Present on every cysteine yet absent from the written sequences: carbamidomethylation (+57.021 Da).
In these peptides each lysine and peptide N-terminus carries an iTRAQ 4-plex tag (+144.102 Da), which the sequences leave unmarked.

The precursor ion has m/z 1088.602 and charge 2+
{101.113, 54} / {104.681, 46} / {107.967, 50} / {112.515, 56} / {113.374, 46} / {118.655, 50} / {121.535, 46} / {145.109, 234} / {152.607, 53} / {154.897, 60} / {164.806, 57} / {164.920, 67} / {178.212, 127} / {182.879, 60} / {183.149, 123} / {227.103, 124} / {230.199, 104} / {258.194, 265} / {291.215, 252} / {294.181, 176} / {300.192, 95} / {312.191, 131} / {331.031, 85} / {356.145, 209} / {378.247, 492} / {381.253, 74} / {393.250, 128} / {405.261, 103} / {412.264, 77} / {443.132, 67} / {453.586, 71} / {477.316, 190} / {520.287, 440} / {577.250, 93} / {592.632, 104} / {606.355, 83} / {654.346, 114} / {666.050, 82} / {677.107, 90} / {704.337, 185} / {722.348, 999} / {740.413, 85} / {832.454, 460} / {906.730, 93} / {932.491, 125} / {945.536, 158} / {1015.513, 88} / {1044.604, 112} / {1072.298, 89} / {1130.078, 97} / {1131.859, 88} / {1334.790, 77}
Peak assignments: cleaved tag (145.109); int PE (227.103); a1 (230.199); b1 (258.194); y1 (291.215); int PIT-H2O (294.181); int TVV (300.192); int PIT (312.191); int PEE (356.145); y2 (378.247); b2 (405.261); y3 (477.316); b3 (520.287); y4 (606.355); b5-H2O (704.337); b5 (722.348); y6 (832.454); b7 (932.491); y7 (945.536); b8-H2O (1015.513); y8 (1044.604)
Call: LFDSDPITVVLPEEVSK 0.99
Share of listed intensity explained: 68%; Species: Mus musculus; Measured neutral mass: 2175.189 Da; Order not shown by the fragments: S4-D5, P6-I7, T8-V9, P12-E13

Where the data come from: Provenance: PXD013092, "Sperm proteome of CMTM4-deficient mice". Sample origin: Mus musculus. Peptides were produced with trypsin as the protease. The instrument was Q Exactive.